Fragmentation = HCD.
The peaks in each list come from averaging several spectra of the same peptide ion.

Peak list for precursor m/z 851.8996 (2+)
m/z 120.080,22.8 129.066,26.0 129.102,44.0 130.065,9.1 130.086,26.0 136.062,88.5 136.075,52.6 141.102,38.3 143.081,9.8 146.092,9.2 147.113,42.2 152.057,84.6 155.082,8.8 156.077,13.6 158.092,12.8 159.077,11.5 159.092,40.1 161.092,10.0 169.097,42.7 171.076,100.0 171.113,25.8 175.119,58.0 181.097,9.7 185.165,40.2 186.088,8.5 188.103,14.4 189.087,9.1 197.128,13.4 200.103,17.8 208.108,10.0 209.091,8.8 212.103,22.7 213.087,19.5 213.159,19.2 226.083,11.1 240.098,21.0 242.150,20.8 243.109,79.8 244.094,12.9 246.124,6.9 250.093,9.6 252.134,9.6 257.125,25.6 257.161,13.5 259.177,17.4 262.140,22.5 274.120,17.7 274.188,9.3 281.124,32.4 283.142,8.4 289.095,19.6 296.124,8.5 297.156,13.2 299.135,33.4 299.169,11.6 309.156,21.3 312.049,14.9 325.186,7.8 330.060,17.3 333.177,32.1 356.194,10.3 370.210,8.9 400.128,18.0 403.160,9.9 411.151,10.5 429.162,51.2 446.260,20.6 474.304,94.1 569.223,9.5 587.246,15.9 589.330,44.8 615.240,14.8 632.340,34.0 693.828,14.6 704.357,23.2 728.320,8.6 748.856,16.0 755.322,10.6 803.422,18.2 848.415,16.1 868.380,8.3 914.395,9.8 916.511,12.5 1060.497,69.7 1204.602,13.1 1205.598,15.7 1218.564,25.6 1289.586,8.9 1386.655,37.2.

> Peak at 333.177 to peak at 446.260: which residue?
They sit 113.083 apart, and that matches leucine or isoleucine (L/I) (residue mass 113.084).

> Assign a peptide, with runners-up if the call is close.
1. STQPAGTPDTDWLADK [99%]

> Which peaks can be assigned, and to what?
- y1, 147.113
- y2, 262.140
- y3, 333.177
- y4, 446.260
- y5, 632.340
- y7, 848.415
- y9, 1060.497
- y11, 1218.564
- y13, 1386.655
- y13^2, 693.828
- b2, 189.087
- y1-H2O, 129.102
- y1-NH3, 130.086
- y14-H2O^2, 748.856
- b2-H2O, 171.076
- b3-H2O, 299.135
- a2, 161.092
- int. QPA, 297.156
- int. TDW, 403.160
- int. PDTD, 429.162
- int. PDTDW, 615.240
- int. PDTDWL, 728.320
- immonium W, 159.092

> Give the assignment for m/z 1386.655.
At m/z 1386.655: y13, corresponding to the last 13 residues (PAGTPDTDWLADK), charge 1+.

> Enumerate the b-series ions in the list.
b2.

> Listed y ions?
y1, y2, y3, y4, y5, y7, y9, y11 and y13.

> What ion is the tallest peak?
The signal at m/z 171.076 is annotated b2-H2O: the first 2 residues (ST), charge 1+ after loss of water.